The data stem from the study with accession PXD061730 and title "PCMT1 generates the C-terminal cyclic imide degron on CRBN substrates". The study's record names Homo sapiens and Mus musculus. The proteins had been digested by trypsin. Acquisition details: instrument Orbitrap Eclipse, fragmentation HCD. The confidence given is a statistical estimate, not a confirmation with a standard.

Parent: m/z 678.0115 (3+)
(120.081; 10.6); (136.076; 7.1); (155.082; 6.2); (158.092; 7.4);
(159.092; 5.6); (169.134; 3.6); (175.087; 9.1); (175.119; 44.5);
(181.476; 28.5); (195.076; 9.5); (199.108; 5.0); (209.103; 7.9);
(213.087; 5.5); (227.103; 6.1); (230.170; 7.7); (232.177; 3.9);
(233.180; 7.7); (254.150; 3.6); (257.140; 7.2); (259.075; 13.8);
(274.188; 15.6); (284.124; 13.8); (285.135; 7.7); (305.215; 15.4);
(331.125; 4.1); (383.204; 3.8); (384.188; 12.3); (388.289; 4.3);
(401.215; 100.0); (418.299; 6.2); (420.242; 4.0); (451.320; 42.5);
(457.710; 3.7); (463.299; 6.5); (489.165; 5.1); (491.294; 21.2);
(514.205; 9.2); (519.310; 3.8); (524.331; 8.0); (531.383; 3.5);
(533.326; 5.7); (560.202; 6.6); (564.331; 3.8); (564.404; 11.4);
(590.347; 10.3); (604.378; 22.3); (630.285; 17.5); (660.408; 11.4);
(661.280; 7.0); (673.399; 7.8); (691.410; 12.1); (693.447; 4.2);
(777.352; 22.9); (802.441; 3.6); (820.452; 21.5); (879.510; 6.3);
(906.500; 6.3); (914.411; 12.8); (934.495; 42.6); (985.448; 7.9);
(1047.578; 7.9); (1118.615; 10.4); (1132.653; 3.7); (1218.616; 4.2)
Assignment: [+304.2071]-WLSENIAHFGGDPER
Confidence in the match: very strong
PTMs: a TMTpro tag on the N-terminus; Error: -0.4 ppm; Intensity explained: 62%; Backbone bonds with an ion: 11 of 14; Precursor neutral mass: 2031.013 Da
Identified fragments:
- y1, 175.119
- y3, 401.215
- y6, 630.285
- y7, 777.352
- y8, 914.411
- y8^2, 457.710
- y9, 985.448
- b1, 491.294
- b2, 604.378
- b3, 691.410
- b4, 820.452
- b5, 934.495
- b6, 1047.578
- b7, 1118.615
- y1-17, 158.092
- y3-18, 383.204
- y3-17, 384.188
- b3-18, 673.399
- b4-18, 802.441
- a1, 463.299
- a5, 906.500
- int. PE-28, 199.108
- int. AH, 209.103
- int. DP, 213.087
- int. PE, 227.103
- int. HF-28, 257.140
- int. HF, 285.135
- int. SEN, 331.125
- immonium F, 120.081
- immonium W, 159.092
- intact tag, 305.215